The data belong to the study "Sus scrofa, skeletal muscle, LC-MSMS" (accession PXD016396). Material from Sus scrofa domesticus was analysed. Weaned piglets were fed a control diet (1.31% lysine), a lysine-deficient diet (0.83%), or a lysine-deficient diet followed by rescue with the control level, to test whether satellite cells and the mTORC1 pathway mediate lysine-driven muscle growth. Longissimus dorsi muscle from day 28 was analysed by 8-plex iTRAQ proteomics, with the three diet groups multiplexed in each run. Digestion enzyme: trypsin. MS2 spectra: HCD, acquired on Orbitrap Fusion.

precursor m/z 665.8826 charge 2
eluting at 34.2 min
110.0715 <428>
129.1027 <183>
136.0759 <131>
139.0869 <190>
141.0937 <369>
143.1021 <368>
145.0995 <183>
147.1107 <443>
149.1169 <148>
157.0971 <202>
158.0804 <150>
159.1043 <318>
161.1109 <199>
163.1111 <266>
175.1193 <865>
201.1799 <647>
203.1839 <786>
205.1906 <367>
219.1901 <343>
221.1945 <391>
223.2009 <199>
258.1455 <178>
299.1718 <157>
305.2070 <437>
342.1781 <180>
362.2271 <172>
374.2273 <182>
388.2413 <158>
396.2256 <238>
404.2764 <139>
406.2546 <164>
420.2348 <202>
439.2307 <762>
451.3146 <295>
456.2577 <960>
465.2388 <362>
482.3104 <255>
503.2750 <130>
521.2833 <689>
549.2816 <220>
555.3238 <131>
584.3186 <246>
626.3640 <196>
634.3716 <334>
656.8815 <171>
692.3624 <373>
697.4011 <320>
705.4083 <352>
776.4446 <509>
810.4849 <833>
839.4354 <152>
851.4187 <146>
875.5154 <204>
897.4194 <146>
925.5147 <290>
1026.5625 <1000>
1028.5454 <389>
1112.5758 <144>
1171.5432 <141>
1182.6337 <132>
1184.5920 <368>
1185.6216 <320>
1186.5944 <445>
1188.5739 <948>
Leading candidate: [+304.2054]-TDLAAVPPSR
Assignment confidence: 99%
Chemical formula: C51[13C]7H99N16[15N]O18
Theoretical neutral mass: 1329.7559 Da
Explained intensity: 32%
Bond coverage: 7 of 9
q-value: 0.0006
Order not shown by the fragments: P7-S9
Assigned peaks:
110.0715 <428> (unassigned)
129.1027 <183> (unassigned)
136.0759 <131> (unassigned)
139.0869 <190> (unassigned)
141.0937 <369> (unassigned)
143.1021 <368> (unassigned)
145.0995 <183> (unassigned)
147.1107 <443> (unassigned)
149.1169 <148> (unassigned)
157.0971 <202> (unassigned)
158.0804 <150> (unassigned)
159.1043 <318> (unassigned)
161.1109 <199> (unassigned)
163.1111 <266> (unassigned)
175.1193 <865> (y1)
201.1799 <647> (unassigned)
203.1839 <786> (unassigned)
205.1906 <367> (unassigned)
219.1901 <343> (unassigned)
221.1945 <391> (unassigned)
223.2009 <199> (unassigned)
258.1455 <178> (unassigned)
299.1718 <157> (unassigned)
305.2070 <437> (unassigned)
342.1781 <180> (y3-NH3)
362.2271 <172> (unassigned)
374.2273 <182> (unassigned)
388.2413 <158> (unassigned)
396.2256 <238> (unassigned)
404.2764 <139> (unassigned)
406.2546 <164> (unassigned)
420.2348 <202> (unassigned)
439.2307 <762> (y4-NH3)
451.3146 <295> (unassigned)
456.2577 <960> (y4)
465.2388 <362> (unassigned)
482.3104 <255> (unassigned)
503.2750 <130> (b2-H2O)
521.2833 <689> (b2)
549.2816 <220> (unassigned)
555.3238 <131> (y5)
584.3186 <246> (unassigned)
626.3640 <196> (y6)
634.3716 <334> (b3)
656.8815 <171> (parent-H2O++)
692.3624 <373> (unassigned)
697.4011 <320> (y7)
705.4083 <352> (b4)
776.4446 <509> (b5)
810.4849 <833> (y8)
839.4354 <152> (unassigned)
851.4187 <146> (unassigned)
875.5154 <204> (b6)
897.4194 <146> (unassigned)
925.5147 <290> (y9)
1026.5625 <1000> (unassigned)
1028.5454 <389> (unassigned)
1112.5758 <144> (unassigned)
1171.5432 <141> (unassigned)
1182.6337 <132> (unassigned)
1184.5920 <368> (unassigned)
1185.6216 <320> (unassigned)
1186.5944 <445> (unassigned)
1188.5739 <948> (unassigned)